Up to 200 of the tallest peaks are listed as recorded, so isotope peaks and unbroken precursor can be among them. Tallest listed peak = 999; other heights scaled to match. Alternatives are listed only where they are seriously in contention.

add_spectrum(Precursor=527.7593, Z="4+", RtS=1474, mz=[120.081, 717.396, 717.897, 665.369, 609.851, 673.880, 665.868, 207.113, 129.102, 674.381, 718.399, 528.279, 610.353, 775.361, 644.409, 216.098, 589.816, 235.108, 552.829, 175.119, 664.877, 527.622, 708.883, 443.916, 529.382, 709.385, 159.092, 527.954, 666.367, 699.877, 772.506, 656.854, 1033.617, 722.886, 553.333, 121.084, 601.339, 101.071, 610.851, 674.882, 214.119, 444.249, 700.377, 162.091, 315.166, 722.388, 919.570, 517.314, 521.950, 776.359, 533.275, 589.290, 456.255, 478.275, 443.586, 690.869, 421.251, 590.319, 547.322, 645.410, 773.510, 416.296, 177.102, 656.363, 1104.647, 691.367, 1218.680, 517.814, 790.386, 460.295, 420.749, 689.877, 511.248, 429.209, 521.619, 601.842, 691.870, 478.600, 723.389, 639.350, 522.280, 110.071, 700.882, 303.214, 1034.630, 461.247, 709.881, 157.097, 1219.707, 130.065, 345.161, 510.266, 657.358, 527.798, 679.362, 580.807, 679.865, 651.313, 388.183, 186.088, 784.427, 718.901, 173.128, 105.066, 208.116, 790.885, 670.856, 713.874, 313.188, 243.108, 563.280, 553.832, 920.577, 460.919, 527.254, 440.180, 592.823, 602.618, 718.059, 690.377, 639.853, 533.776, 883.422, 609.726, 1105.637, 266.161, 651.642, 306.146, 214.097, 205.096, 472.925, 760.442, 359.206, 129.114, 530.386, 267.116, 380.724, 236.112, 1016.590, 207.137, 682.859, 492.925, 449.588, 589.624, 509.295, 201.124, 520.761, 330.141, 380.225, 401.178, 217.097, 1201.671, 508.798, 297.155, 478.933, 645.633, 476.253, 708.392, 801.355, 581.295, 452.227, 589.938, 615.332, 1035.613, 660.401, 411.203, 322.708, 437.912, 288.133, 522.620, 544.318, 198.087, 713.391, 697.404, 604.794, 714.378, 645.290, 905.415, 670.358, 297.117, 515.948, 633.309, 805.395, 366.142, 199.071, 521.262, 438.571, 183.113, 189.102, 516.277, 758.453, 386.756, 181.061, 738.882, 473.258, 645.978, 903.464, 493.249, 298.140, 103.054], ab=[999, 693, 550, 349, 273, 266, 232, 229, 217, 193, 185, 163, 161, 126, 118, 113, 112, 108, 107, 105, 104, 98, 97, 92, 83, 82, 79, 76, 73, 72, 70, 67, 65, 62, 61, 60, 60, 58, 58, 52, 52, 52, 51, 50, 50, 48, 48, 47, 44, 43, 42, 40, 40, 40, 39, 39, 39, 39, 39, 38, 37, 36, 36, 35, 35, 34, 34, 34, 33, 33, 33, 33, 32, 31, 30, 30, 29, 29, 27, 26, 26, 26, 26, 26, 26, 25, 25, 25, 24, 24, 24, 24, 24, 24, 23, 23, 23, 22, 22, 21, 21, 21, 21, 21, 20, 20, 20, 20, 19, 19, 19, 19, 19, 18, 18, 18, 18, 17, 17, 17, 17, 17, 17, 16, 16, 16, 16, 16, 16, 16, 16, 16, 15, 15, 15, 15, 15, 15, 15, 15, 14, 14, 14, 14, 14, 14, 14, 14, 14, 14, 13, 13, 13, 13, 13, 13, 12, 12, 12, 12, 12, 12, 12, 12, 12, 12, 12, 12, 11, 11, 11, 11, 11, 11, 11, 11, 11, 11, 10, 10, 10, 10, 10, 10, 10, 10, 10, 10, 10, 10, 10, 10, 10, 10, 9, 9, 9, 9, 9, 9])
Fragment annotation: 175.119 -> y_1+ +R; 476.253 -> y_4+ +TAE; 563.280 -> y_5+ +S; 775.361 -> y_7+ +PD; 388.183 -> y_7++; 903.464 -> y_8+ +K; 452.227 -> y_8++; 520.761 -> y_9++ +H; 670.358 -> y_12++ +VTV; 738.882 -> y_13++ +H; 492.925 -> y_13+++; 790.386 -> y_14++ +C; 883.422 -> y_15++ +W; 589.290 -> y_15+++; 651.313 -> y_16+++ +W; 157.097 -> b_2+ +GV; 511.248 -> b_4-H2O+; 129.102 -> a_2+; 110.071 -> imm H; 129.114 -> imm R; 159.092 -> imm W; 521.262 -> y_9++ iso1; 589.624 -> y_15+++ iso1; 651.642 -> y_16+++ iso1; 776.359 -> y_7+ iso1; 790.885 -> y_14++ iso1
Candidate peptides: {"GVWWCHVTVHKPDSTAER": "90%"}
Elemental formula: C94H138N28O26S | Intensity explained: 9% | Cleavages seen: 11 of 17 | Protein's organism: Akkermansia muciniphila | Observed mass: 2107.008 Da | Stretches of unproven order: G1-V2, V7-V9, P12-D13, T15-E17
Likely interfering peptide: FSQNANFKDLLKR (3+), giving 235.108 -> b_2+; 303.214 -> y_2+; 416.296 -> y_3+; 529.382 -> y_4+; 644.409 -> y_5+; 772.506 -> y_6+; 919.570 -> y_7+; 1033.617 -> y_8+; 1104.647 -> y_9+

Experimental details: Sampled organism(s): Akkermansia muciniphila ATCC BAA-835. Sample conditions: strain: MucT (ATCC BAA-835); material: cells; medium: basal medium; treatment: vehicle control; time: 12 h. Protein cleavage by trypsin. Tandem mass spectra were obtained on Orbitrap Exploris 480 by means of HCD fragmentation.